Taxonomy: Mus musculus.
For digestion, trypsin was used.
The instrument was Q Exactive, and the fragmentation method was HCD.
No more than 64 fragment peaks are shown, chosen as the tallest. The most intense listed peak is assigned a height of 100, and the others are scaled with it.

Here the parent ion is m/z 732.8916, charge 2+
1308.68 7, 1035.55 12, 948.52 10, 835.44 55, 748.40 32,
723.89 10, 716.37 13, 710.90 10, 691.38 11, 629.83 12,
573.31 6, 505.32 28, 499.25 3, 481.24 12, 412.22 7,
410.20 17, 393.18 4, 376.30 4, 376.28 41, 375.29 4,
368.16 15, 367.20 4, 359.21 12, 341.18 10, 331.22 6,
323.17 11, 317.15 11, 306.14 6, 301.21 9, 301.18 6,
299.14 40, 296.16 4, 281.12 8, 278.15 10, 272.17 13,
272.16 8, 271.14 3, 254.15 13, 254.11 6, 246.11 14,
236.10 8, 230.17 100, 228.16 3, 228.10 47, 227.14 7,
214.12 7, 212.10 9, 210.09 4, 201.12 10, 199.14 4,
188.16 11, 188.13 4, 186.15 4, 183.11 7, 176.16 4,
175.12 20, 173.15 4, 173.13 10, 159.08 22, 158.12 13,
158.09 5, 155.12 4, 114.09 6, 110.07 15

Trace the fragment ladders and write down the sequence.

The precursor m/z of 732.8916 at charge 2+ translates to a neutral mass of 1463.769 Da.

The y series is read from the C-terminus and starts from water plus a proton (19.018):
y1 376.28: +357.26 = K(+229.16)
y2 505.32: +129.04 = E
y 691.38: +186.06 = a gap (could be W, or A + D, or E + G, in either order)
y 748.40: +57.02 = G
y 835.44: +87.04 = S
y 948.52: +113.08 = L/I
y 1035.55: +87.03 = S
The gap from the last y ion to the whole peptide (MH+) is 429.23, which corresponds to residues left unassigned

b series (read from the N-terminus; start 1.007, a proton):
b2 159.08: +158.07 = a gap (could be A + S, or G + T, in either order)
b3 246.11: +87.03 = S
b4 317.15: +71.04 = A

From b 317.15, y 1035.55 and the neutral mass: 113.08 = L/I

What the steps support is {158.07}SALSLSG{186.06}EK[+229.1629]; they leave the rest open. L = Leu or Ile.

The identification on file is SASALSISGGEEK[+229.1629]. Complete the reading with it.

158.07: SA, 158.069 by calculation
186.06: GE, 186.064 by calculation
Whole peptide: calculated 1463.767 Da, measured 1463.769.

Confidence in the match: 99%
Ion assignments:
- y1, 376.28
- y2, 505.32
- y4, 691.38
- y5, 748.40
- y6, 835.44
- y7, 948.52
- y8, 1035.55
- b2, 159.08
- b3, 246.11
- b4, 317.15
- b3-H2O, 228.10
- b4-H2O, 299.14
- b5-H2O, 412.22
- b6-H2O, 499.25
- p-H2O 2+, 723.89
- internal-LS-CO, 173.13
- internal-LS-H2O, 183.11
- internal-LS, 201.12
- internal-SAL-H2O, 254.15
- internal-SAL, 272.16
- cleaved tag, 230.17